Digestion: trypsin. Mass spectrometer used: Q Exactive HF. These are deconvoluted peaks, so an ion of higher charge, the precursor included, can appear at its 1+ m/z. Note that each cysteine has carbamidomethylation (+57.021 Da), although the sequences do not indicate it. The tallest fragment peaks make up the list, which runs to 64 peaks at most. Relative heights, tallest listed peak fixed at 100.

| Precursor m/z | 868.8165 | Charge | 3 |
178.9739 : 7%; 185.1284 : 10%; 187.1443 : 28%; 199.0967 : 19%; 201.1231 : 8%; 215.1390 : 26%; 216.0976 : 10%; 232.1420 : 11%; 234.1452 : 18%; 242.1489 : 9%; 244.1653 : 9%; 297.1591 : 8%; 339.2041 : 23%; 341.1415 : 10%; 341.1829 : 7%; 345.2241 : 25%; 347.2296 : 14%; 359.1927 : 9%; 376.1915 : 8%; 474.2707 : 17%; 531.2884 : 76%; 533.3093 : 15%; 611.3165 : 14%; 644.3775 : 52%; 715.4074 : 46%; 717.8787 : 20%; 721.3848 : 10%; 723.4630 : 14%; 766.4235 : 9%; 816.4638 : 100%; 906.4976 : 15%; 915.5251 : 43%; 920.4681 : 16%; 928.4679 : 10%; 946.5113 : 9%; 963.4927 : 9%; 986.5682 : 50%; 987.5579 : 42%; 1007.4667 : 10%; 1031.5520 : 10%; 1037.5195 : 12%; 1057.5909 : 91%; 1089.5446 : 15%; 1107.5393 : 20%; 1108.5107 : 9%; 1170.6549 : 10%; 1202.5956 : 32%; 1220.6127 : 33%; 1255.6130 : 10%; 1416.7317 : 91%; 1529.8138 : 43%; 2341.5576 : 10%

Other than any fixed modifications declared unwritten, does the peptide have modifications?
No reportable modification.

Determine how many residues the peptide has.
Number of residues: 26.

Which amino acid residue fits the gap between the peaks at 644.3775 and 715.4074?
A difference of 71.0299 is observed; it matches alanine (A), residue mass 71.0371.

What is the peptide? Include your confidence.
TIGSFLNSESALLTIAAVTALGEIGR [99%]

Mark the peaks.
ion	m/z
int(AL)	185.1284
a2	187.1443
int(VT)	201.1231
b2	215.1390
y2	232.1420
int(AAV)	242.1489
a3	244.1653
b4-H2O	341.1829
y3	345.2241
b4	359.1927
y4	474.2707
y5	531.2884
y6	644.3775
y7	715.4074
y8	816.4638
y9	915.5251
y10	986.5682
y11	1057.5909
b11	1107.5393
b12-H2O	1202.5956
b12	1220.6127
b14-H2O	1416.7317
b15-H2O	1529.8138

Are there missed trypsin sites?
Missed cleavages: none.

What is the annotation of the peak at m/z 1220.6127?
The peak at m/z 1220.6127 belongs to b12, i.e. the first 12 residues (TIGSFLNSESAL), charge 1+.

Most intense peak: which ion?
m/z 816.4638 represents y8, namely the last 8 residues (TALGEIGR), charge 1+.

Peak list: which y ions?
y2, y3, y4, y5, y6, y7, y8, y9, y10 and y11.